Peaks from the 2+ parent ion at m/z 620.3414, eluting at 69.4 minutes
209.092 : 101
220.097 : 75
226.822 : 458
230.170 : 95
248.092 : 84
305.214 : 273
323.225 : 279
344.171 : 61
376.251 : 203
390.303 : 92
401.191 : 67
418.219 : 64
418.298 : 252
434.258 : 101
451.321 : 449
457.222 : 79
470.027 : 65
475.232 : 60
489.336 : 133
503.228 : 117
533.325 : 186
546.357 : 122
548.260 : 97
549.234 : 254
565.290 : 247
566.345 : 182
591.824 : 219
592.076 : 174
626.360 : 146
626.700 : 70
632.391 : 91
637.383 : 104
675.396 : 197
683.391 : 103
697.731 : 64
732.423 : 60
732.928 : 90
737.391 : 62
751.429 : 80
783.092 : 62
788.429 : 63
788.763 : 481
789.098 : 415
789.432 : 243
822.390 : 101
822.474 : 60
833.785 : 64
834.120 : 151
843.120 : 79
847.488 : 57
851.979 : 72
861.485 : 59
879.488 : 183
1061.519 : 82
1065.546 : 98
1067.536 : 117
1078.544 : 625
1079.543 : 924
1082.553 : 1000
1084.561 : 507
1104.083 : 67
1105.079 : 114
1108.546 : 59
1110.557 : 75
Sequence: [TMTpro]-IQEFGWR
Reliability: 0.55
Close rivals: [TMTpro]-LQEFGWR (prob. 0.30)
Fragment matches, assuming the first:
305.214: tag ion
344.171: y(2)-NH3+
390.303: a(1)+
401.191: y(3)-NH3+
418.219: y(3)+
418.298: b(1)+
546.357: b(2)+
548.260: y(4)-NH3+
565.290: y(4)+
675.396: b(3)+
822.390: y(6)+
822.474: b(4)+
861.485: b(5)-H2O+
879.488: b(5)+

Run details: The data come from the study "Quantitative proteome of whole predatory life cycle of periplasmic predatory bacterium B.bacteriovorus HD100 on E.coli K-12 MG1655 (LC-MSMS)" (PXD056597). Species: Bdellovibrio bacteriovorus HD100. Sample details: strain: HD100 and K-12 MG1655; material: cell pellet; genotype: wild type; medium: Ca/HEPES buffer. Digested with trypsin. The peptides were measured on Orbitrap Fusion Lumos.